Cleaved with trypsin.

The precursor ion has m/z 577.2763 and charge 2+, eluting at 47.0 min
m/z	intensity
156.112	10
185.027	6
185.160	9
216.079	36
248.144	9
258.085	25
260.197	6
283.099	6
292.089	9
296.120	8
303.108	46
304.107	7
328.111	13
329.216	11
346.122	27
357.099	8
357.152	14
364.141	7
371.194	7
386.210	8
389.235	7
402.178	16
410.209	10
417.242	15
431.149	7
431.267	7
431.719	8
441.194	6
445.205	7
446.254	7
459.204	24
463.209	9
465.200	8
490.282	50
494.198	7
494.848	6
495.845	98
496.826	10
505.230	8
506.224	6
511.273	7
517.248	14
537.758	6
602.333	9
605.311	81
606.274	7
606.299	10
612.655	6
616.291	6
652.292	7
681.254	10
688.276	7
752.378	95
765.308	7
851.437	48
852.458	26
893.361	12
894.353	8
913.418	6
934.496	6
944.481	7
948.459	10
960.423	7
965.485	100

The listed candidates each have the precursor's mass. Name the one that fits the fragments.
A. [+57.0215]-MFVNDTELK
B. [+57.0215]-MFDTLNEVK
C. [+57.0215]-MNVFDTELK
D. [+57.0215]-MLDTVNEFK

C = [+57.0215]-MNVFDTELK. Matches (b and y ions) = 6 for A, 1 for B, 10 for C and 1 for D.

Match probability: 85%
Fragment ions: y2 (260.197), y3 (389.235), y4 (490.282), y5 (605.311), y6 (752.378), y7 (851.437), y8 (965.485), b2 (303.108), b3 (402.178), b6 (765.308), b7 (894.353), y8-NH3 (948.459), internal-DTE-H2O (328.111), internal-DTE (346.122), internal-DTEL (459.204)